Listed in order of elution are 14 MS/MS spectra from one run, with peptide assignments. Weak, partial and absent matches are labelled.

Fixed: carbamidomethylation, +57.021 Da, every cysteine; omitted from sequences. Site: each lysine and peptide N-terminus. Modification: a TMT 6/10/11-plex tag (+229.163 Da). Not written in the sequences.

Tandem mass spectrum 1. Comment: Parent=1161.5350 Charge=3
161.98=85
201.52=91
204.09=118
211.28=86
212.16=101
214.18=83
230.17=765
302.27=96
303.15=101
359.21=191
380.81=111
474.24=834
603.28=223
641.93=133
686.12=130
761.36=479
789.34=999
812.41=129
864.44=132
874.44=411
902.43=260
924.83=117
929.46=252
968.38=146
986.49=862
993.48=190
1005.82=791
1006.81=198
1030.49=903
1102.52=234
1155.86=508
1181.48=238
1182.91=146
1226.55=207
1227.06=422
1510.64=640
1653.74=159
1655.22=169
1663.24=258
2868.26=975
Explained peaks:
ion	m/z
intact tag	230.17
b1	359.21
b2	474.24
b3	603.28
a5	761.36
b5	789.34
b11^2	864.44
a6	874.44
b6	902.43
y8	968.38
b13^2	986.49
b7	1030.49
y10	1181.48
y19^2	1226.55
y19^2 13C	1227.06
y13	1510.64
Shortlist:
1. EDEGEIQPENKEDSIENVRETDSSNC isolated at M+1 - 90%
Modifications: only the fixed ones
Molecular formula: C134[13C]8H227N37[15N]2O60S
Backbone bonds with an ion: 10 of 25
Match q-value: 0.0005

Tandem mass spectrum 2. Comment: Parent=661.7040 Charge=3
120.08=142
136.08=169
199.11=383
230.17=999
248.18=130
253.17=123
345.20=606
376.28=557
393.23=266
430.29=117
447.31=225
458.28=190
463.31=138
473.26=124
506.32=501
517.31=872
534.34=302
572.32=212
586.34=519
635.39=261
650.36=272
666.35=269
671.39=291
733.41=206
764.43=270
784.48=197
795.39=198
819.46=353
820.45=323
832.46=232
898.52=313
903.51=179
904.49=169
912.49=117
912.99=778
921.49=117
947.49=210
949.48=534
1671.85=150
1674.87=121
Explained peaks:
ion	m/z
immonium F	120.08
intact tag	230.17
b1	345.20
y1	376.28
a2	430.29
y2	447.31
b2	458.28
y7^2	517.31
y3	534.34
b3	586.34
y4	635.39
b4	733.41
y5	764.43
y12^2	819.46
b5	820.45
y6-NH3	903.51
a6	921.49
b6	949.48
Shortlist:
1. DLQFSEIRETSAK isolated at M+1 - 99%
Modifications: only the fixed ones
Molecular formula: C81[13C]8H146N20[15N]2O28
Backbone bonds with an ion: 11 of 12
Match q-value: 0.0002

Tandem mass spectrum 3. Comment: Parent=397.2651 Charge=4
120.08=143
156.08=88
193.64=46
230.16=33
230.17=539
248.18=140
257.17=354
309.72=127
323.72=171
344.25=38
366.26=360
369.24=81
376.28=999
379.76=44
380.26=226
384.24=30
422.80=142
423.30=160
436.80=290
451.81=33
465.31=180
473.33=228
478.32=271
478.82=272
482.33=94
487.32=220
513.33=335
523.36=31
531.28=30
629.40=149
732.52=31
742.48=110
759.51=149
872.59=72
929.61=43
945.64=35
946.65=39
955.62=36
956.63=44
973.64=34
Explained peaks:
ion	m/z
immonium F	120.08
b1^2	193.64
intact tag	230.17
y2^2	257.17
b3^2	323.72
y1	376.28
b4^2	380.26
b5^2	436.80
b6-H2O^2	478.32
b6-H2O^2 13C	478.82
b2-NH3	482.33
b6^2	487.32
y2	513.33
b3-NH3	629.40
b4-NH3	742.48
b4	759.51
b5	872.59
a6	945.64
a6 13C	946.65
b6-H2O	955.62
b6	973.64
Shortlist:
1. RLFLLTVHK isolated at M+1 - 99%
Modifications: only the fixed ones
Molecular formula: C70[13C]8H131N17[15N]2O15
Backbone bonds with an ion: 7 of 8
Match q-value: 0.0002

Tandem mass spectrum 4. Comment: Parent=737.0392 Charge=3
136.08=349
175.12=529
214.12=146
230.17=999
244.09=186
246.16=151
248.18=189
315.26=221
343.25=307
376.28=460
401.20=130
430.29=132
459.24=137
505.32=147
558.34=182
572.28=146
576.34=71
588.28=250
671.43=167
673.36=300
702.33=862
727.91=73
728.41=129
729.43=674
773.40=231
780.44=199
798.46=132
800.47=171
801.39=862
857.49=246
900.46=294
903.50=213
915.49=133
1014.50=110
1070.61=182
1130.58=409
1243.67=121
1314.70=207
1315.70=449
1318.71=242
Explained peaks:
ion	m/z
immonium Y	136.08
int. NV	214.12
intact tag	230.17
int. NE	244.09
y1	376.28
b2	459.24
y2	505.32
b3	588.28
b4	702.33
y4	729.43
a5	773.40
y5-H2O	798.46
b5	801.39
b6	900.46
y6	903.50
b7	1014.50
Shortlist:
1. DNENVVNEYSSE[Dehydrated]LEK - 50%
2. DNENVVNEYSS[Dehydrated]ELEK - 25%
3. DNENVVNEYS[Dehydrated]SELEK - 10%
The site of the modification is ambiguous.

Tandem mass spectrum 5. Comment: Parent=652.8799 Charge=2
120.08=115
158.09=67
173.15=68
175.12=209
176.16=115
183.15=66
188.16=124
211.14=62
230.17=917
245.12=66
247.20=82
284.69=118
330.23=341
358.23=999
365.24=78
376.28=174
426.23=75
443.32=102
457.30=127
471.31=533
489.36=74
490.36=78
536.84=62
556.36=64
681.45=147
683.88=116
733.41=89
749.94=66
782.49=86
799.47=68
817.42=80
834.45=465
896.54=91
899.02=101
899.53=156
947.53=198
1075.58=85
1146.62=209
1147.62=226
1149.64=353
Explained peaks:
ion	m/z
immonium F	120.08
y1-NH3	158.09
y1	175.12
int. LP-CO	183.15
int. LP	211.14
intact tag	230.17
y2-NH3	245.12
a1	330.23
b1	358.23
int. PITN	426.23
a2	443.32
b2	471.31
b4	681.45
b5	782.49
y7-NH3	817.42
y7	834.45
b6	896.54
y8	947.53
Shortlist:
1. QLPITNFSR - 99%
Modifications: only the fixed ones
Molecular formula: C56[13C]4H98N15[15N]O16
Backbone bonds with an ion: 6 of 8
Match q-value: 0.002

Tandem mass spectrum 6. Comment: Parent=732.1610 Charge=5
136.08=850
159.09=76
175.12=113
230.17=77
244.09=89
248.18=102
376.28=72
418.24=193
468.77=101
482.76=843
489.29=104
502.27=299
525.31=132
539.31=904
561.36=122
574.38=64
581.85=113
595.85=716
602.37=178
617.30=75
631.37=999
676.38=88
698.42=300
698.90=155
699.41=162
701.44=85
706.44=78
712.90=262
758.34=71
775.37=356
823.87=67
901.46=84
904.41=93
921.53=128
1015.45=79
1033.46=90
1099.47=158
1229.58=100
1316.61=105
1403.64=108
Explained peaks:
ion	m/z
immonium Y	136.08
y1	175.12
intact tag	230.17
int. DQ	244.09
b5^2	418.24
b6^2	482.76
y4	502.27
b7^2	539.31
b3	561.36
b8^2	595.85
y5	617.30
b9^2	631.37
b4	698.42
b10^2	712.90
y7-NH3	758.34
y7	775.37
y8	904.41
y9-H2O	1015.45
y9	1033.46
y11-CH4SO	1229.58
y12-CH4SO	1316.61
y13-CH4SO	1403.64
Shortlist:
1. AFIHHELLAYLYSSADQSSLM[Oxidation]EESADQAQR isolated at M+1 - 90%
Modifications: oxidation on M21
Molecular formula: C156[13C]4H244N41[15N]O54S
Backbone bonds with an ion: 14 of 29
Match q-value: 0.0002

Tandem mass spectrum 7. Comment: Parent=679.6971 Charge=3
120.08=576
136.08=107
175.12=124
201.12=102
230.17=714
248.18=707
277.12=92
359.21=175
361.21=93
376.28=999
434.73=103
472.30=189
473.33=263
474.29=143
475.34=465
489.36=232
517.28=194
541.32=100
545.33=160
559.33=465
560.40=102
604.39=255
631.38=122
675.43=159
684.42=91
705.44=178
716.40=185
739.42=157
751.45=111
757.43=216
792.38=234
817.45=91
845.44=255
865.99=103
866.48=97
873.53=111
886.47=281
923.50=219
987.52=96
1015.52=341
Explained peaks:
ion	m/z
immonium F	120.08
int. IS	201.12
intact tag	230.17
int. FE	277.12
b1	359.21
y1	376.28
b2	472.30
y2	475.34
b3-H2O	541.32
b3	559.33
y3	604.39
b5-H2O	739.42
y4	751.45
b5	757.43
y5	866.48
b6	886.47
y6	923.50
a7	987.52
b7	1015.52
Shortlist:
1. EISPTEEVGDFEVK - 99%
Modifications: only the fixed ones
Molecular formula: C85[13C]8H147N17[15N]2O31
Backbone bonds with an ion: 12 of 13
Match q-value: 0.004

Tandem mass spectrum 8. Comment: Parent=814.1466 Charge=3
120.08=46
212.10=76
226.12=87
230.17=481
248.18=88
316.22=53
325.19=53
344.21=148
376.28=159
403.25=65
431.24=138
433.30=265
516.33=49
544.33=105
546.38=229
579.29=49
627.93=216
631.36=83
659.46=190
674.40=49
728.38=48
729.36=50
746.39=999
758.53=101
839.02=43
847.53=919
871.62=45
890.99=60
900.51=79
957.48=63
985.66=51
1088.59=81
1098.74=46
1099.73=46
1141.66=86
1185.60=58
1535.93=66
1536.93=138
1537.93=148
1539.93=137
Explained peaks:
ion	m/z
int. PN	212.10
intact tag	230.17
a1	316.22
int. PNI	325.19
b1	344.21
y1	376.28
a2	403.25
b2	431.24
y2	433.30
a3	516.33
b3	544.33
y3	546.38
y9^2	627.93
b4	631.36
y4	659.46
b5-H2O	728.38
b5-NH3	729.36
b5	746.39
y5	758.53
y13-NH3^2	839.02
y13^2	847.53
y6	871.62
b14^2	890.99
b7	957.48
y7	985.66
y8	1098.74
y8 13C	1099.73
b9	1185.60
Shortlist:
1. NSLSDPNIDRINLVILGK isolated at M+1 - 99%
Modifications: only the fixed ones
Molecular formula: C102[13C]8H189N27[15N]2O32
Backbone bonds with an ion: 15 of 17
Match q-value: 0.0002

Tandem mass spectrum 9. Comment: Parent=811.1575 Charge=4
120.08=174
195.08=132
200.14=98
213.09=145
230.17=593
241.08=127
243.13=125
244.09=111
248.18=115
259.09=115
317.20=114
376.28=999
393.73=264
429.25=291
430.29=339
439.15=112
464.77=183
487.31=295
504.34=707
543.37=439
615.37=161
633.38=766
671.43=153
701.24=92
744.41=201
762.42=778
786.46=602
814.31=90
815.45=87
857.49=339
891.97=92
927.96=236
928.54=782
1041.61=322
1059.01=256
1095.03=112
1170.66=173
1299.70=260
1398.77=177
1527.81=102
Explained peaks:
ion	m/z
immonium F	120.08
intact tag	230.17
int. EE-H2O	241.08
int. IE	243.13
int. QD	244.09
int. EE	259.09
b1	317.20
y1	376.28
y5-H2O^2	429.25
b2	430.29
y2-NH3	487.31
y2	504.34
b3	543.37
y3-H2O	615.37
y3	633.38
b4	671.43
y4-H2O	744.41
y4	762.42
b5	786.46
b6	857.49
b7	928.54
b8	1041.61
b9	1170.66
b10	1299.70
b11	1398.77
b12	1527.81
Shortlist:
1. SLLQDAAIEEVEM[Oxidation]EDFDANIEEQK isolated at M+1 - 90%
Modifications: oxidation on M13
Molecular formula: C133[13C]8H224N30[15N]2O52S
Backbone bonds with an ion: 16 of 23
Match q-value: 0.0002

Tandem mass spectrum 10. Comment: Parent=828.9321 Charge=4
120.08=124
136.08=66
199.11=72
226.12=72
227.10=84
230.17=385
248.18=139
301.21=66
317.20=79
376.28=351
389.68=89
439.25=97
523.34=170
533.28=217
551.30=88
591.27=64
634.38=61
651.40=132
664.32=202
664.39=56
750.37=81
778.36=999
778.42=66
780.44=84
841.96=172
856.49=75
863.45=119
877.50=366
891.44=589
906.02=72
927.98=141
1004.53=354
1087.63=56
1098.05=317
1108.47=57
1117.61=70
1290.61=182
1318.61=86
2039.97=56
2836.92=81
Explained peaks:
ion	m/z
immonium F	120.08
immonium Y	136.08
int. PE-CO	199.11
int. PQ	226.12
int. PE	227.10
intact tag	230.17
b1	317.20
y1	376.28
y5^2	439.25
y2	523.34
b3	533.28
y3-NH3	634.38
y3	651.40
b4	664.32
a5	750.37
b5	778.36
y4	780.44
y11^2	841.96
a6	863.45
y5	877.50
b6	891.44
y13^2	927.98
b7	1004.53
y7	1087.63
y16^2	1098.05
b8	1117.61
Shortlist:
1. SSEMNILIPQDGDYREFPIPEQFK isolated at M+1 - 99%
Modifications: only the fixed ones
Molecular formula: C144[13C]8H233N33[15N]2O45S
Backbone bonds with an ion: 15 of 23
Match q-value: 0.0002

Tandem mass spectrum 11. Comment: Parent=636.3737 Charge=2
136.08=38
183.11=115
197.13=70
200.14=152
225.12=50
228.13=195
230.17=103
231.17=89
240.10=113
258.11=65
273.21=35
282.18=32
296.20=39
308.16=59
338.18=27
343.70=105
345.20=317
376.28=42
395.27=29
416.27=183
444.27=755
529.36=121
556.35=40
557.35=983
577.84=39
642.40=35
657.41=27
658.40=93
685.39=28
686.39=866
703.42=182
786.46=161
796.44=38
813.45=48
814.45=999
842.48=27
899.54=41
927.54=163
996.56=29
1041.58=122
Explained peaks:
ion	m/z
int. LN-CO	200.14
int. LN	228.13
intact tag	230.17
y2	231.17
int. EQ-H2O	240.10
int. EQ	258.11
b1	345.20
a2	416.27
b2	444.27
a3	529.36
b3	557.35
a4	658.40
b4	686.39
a5	786.46
b5-H2O	796.44
b5	814.45
a6	899.54
b6	927.54
b7	1041.58
Shortlist:
1. DVIEQLNLV - 99%
Modifications: only the fixed ones
Molecular formula: C54[13C]4H99N12[15N]O18
Backbone bonds with an ion: 7 of 8
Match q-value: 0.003

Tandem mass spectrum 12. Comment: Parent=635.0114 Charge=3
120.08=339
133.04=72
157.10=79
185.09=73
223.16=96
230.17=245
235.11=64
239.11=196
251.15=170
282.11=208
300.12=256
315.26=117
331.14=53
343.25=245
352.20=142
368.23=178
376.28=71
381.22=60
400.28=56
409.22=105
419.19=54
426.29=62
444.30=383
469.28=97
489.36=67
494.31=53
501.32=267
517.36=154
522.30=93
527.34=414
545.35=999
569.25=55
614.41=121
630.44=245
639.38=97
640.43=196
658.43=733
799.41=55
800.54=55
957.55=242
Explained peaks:
ion	m/z
immonium F	120.08
immonium C(cam)	133.04
int. PS-CO	157.10
int. PS	185.09
int. HL-CO	223.16
intact tag	230.17
int. TH	239.11
int. HL	251.15
int. PSD-H2O	282.11
int. PSD	300.12
a1	315.26
int. CGL	331.14
b1	343.25
int. LTH	352.20
y3	368.23
int. GLTH	409.22
b2-H2O	426.29
b2	444.30
y4	469.28
a3	517.36
b3-H2O	527.34
b3	545.35
a4	630.44
y6	639.38
b4-H2O	640.43
b4	658.43
y7	799.41
b7	957.55
Shortlist:
1. LTTLPSDFCGLTHLV - 99%
Modifications: only the fixed ones
Molecular formula: C83[13C]4H140N19[15N]O25S
Backbone bonds with an ion: 9 of 14
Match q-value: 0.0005

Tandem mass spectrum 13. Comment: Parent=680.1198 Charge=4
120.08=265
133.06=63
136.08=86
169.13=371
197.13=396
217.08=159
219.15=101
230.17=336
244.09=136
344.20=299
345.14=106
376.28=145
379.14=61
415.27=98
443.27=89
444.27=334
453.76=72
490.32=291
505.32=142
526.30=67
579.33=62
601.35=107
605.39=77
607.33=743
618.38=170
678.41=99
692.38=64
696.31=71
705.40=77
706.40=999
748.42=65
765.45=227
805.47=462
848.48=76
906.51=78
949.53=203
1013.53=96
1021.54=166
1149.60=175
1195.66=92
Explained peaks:
ion	m/z
immonium F	120.08
y1	133.06
immonium Y	136.08
int. PV-CO	169.13
int. PV	197.13
int. TD	217.08
intact tag	230.17
int. DQ	244.09
int. PVF	344.20
int. TDQ	345.14
int. PVFV	443.27
b2	444.27
y2	490.32
a3	579.33
y3-NH3	601.35
b3	607.33
y3	618.38
a4	678.41
b4	706.40
y4-NH3	748.42
y4	765.45
b5	805.47
y5-CH4SO	848.48
b6	906.51
y6-CH4SO	949.53
y6	1013.53
b7	1021.54
b8	1149.60
y8-CH4SO	1195.66
Shortlist:
1. DVYVVTDQIPVFVTM[Oxidation]FQKN - 95%
Modifications: oxidation on M15
Molecular formula: C120[13C]8H199N25[15N]2O35S
Backbone bonds with an ion: 12 of 18
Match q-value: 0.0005

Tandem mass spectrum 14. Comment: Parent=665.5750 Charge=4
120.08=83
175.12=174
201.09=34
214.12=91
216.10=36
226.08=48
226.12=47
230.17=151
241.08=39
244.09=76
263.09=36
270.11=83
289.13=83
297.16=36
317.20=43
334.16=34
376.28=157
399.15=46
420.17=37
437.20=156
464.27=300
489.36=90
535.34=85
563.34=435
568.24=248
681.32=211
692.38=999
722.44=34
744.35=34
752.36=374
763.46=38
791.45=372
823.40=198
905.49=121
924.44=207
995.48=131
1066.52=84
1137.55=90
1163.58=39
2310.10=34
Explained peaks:
ion	m/z
immonium F	120.08
y1	175.12
int. EA	201.09
int. VN	214.12
int. NE-CO	216.10
int. NE-H2O	226.08
intact tag	230.17
int. NE	244.09
int. MM	263.09
y2-NH3	289.13
b1	317.20
y3-NH3	420.17
y3	437.20
b2	464.27
a3	535.34
b3	563.34
y4	568.24
y5	681.32
b4	692.38
y6	752.36
a5	763.46
b5	791.45
y7	823.40
b6	905.49
y8	924.44
y9	995.48
y10	1066.52
y11	1137.55
b8	1163.58
Shortlist:
1. SFVEVNEEGTEAAAATAAIMMMR isolated at M+1 - 99%
Modifications: only the fixed ones
Molecular formula: C109[13C]4H185N28[15N]O38S3
Backbone bonds with an ion: 17 of 22
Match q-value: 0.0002

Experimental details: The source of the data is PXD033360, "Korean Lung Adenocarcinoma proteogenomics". The specimen is from Homo sapiens. The digesting enzyme was trypsin. These are HCD spectra acquired on Q Exactive.